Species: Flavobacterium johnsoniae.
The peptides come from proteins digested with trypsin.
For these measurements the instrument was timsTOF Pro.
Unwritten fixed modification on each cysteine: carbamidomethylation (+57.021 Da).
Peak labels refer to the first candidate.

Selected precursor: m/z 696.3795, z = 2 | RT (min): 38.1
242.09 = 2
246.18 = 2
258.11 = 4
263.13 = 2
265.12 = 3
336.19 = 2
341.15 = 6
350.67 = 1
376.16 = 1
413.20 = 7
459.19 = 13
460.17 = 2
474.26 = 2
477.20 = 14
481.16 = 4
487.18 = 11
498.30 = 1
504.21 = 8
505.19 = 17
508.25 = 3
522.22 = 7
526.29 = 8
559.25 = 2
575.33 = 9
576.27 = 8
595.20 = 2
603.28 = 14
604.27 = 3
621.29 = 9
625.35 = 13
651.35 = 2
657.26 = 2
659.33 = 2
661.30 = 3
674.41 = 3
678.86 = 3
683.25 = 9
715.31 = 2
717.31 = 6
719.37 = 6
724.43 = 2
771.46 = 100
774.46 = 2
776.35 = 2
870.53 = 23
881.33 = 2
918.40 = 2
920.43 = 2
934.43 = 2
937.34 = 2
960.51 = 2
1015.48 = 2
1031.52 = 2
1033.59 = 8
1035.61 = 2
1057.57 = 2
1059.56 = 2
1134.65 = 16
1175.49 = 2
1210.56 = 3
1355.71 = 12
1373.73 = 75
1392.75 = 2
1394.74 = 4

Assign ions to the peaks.
* 246.18 = y2
* 674.41 = y6
* 771.46 = y7
* 870.53 = y8
* 1033.59 = y9
* 1134.65 = y10
* 258.11 = b2
* 522.22 = b4
* 621.29 = b5
* 341.15 = b3-H2O
* 504.21 = b4-H2O
* 505.19 = b4-NH3
* 603.28 = b5-H2O
* 604.27 = b5-NH3
* 1015.48 = b9-H2O
* 265.12 = int TY
* 526.29 = int PVTDL
* 625.35 = int PVTDLV

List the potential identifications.
QETYVPVTDLVK (99%)

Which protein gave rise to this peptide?
Hydrolase (BKM63_20895, A0A1J7CJP3), residues 199 to 210 (not unique: other genes encoding it, 1).

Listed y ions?
y2, y6, y7, y8, y9 and y10.

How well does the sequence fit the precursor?
The mass error is +7.2 ppm, as the calculated m/z is 696.3745.